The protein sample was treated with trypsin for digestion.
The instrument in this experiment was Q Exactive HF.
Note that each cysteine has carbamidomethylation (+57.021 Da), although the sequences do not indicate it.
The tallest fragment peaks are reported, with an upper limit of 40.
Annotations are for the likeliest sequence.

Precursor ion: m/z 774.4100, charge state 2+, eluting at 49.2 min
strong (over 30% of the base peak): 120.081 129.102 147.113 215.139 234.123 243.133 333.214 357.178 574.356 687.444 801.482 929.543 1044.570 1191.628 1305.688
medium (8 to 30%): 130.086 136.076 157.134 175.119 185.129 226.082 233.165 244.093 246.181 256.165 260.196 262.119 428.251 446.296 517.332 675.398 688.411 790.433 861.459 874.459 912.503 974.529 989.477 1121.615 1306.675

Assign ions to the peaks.
147.113  y1 +K
246.181  y2 +V
333.214  y3 +S
446.296  y4 +L
517.332  y5 +A
574.356  y6 +G
687.444  y7 +I
801.482  y8 +N
929.543  y9 +Q
1044.570  y10 +N[+0.9840]
1191.628  y11 +F
1305.688  y12 +N
243.133  b2 +IE
357.178  b3 +N
129.102  y1-H2O
130.086  y1-NH3
912.503  y9-NH3
215.139  a2
157.134  int(AL-CO)
185.129  int(AL)
226.082  int(EN-H2O)
234.123  int(NF-CO)
244.093  int(EN)
262.119  int(NF)
120.081  Imm-F

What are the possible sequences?
IENFN[+0.9840]QNIGALSVK, 0.98

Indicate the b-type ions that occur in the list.
b2 and b3.

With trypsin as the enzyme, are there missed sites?
Zero missed sites.